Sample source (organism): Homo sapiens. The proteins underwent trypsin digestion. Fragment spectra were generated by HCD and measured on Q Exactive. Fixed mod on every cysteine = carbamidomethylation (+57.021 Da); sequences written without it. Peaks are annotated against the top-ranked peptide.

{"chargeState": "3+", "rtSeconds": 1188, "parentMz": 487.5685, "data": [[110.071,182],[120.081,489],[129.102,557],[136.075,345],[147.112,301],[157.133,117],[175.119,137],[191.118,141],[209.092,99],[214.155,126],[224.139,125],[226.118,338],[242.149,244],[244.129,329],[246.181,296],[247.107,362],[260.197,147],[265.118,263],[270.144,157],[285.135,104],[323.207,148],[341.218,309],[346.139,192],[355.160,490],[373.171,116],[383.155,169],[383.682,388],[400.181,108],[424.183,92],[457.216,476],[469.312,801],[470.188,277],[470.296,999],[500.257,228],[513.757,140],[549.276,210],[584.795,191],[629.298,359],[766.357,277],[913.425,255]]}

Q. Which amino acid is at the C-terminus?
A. R (arginine).

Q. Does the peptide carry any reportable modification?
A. None to report.

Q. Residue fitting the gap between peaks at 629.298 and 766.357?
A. Peak-to-peak difference 137.059; matches histidine (H), residue mass 137.059.

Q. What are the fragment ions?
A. {"175.119": "y_1 +R", "500.257": "y_4 +HTS", "629.298": "y_5 +E", "766.357": "y_6 +H", "383.682": "y_6(2+)", "913.425": "y_7 +F", "457.216": "y_7(2+)", "513.757": "y_8(2+) +I", "549.276": "y_9(2+) +A", "584.795": "y_10(2+) +A", "346.139": "b_3-H2O", "265.118": "a_2", "110.071": "imm(H)", "120.081": "imm(F)", "136.075": "imm(Y)"}

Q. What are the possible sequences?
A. EYAAIFHEHTSR
How sure: 99%
Close rivals: none found

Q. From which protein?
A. Catenin alpha-3 (CTNNA3, Q9UI47), residues 413 to 424.